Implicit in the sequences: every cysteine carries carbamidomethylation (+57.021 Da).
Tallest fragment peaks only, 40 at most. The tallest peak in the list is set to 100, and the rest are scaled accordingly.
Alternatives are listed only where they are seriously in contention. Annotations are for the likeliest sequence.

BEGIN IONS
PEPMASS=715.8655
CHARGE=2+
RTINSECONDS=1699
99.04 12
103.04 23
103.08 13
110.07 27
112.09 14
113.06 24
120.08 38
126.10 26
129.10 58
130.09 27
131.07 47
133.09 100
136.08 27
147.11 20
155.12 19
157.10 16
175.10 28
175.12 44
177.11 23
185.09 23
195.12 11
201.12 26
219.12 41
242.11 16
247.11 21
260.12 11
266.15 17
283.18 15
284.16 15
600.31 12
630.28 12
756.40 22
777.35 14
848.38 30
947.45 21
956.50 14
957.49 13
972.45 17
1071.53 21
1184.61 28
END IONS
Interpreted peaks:
175.12 y1
219.12 a2
1184.61 y10
110.07 Imm-H
756.40 y6
1071.53 y9
247.11 b2
956.50 y8
112.09 Imm-R-NH3
Best match: M[Oxidation]VLDSILTTHER - fairly confident, 90%
PTMs: oxidation on M1
Formula: C60H103N17O21S
From protein: Large ribosomal subunit protein mL48 (Mrpl48, E9QPQ8)
Protein positions: 143-154
Neutral mass: 1429.716 Da

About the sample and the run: Taxon: Mus musculus. Testis mitochondria solubilised with digitonin, blue native PAGE (3-18% gradient), lanes cut into equal slices, in-gel trypsin digestion; nano-LC C18 reversed-phase on Q Exactive Plus, data-dependent acquisition, positive mode. The sample: run type: fraction series; material: testis mitochondria; genotype: ClpP knockout; extract: digitonin-solubilised mitochondrial complexes, blue native gel slice. Digestion of the proteins employed trypsin. Spectra were acquired by HCD fragmentation.